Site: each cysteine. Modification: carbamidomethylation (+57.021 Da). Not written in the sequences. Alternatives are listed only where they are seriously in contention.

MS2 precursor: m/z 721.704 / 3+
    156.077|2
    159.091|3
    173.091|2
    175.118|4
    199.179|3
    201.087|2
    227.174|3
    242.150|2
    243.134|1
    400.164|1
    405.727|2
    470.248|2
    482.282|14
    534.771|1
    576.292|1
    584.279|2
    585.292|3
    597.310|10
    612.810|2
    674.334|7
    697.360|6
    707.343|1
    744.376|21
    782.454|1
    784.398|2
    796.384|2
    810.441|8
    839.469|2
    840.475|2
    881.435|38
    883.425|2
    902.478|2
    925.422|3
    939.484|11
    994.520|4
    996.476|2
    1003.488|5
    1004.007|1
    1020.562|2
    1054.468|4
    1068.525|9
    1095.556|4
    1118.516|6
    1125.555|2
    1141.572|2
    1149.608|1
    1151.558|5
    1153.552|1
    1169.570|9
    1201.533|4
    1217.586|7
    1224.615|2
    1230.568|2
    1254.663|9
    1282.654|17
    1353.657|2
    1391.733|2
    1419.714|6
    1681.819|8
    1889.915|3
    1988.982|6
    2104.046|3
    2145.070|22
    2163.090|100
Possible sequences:
  RPENSLLEETLHFDHAVR | 99%
Theoretical neutral mass: 2162.0869 Da; Intensity explained: 77%; Protein match: U3 small nucleolar ribonucleoprotein protein MPP10 (Mphosph10, Q810V0); Taxon: Mus musculus; Measured neutral mass: 2162.090 Da; Residues the ladder does not order: P2-S5, H15-A16
Assignments:
175.118 → y1
199.179 → internal LL-CO
227.174 → internal LL
243.134 → internal LE
400.164 → internal HFD
405.727 → b7 2+
470.248 → b8 2+
482.282 → y4
534.771 → b9 2+
576.292 → b10-H2O 2+
584.279 → b5
585.292 → b10 2+
597.310 → y5
612.810 → y10 2+
697.360 → b6
744.376 → y6
782.454 → a7
810.441 → b7
881.435 → y7
939.484 → b8
994.520 → y8
1004.007 → y17 2+
1068.525 → b9
1095.556 → y9
1151.558 → b10-H2O
1169.570 → b10
1224.615 → y10
1254.663 → a11
1282.654 → b11
1353.657 → y11
1391.733 → a12
1419.714 → b12
1681.819 → b14
1889.915 → b16
1988.982 → b17
2163.090 → parent

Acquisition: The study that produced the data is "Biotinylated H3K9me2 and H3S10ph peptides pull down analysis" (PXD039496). The biological source of the sample is Mus musculus. Sample conditions: strain: EGFP-SSC cell line; material: spermatogonial stem cell lysate; treatment: H3S10ph peptide bait; time: 48 h differentiation co-culture; extract: biotin-streptavidin peptide pull-down, on-bead digest. enzyme=trypsin. Acquisition was done on Orbitrap Fusion Lumos. The software merged each recognised isotope cluster into one peak at charge 1.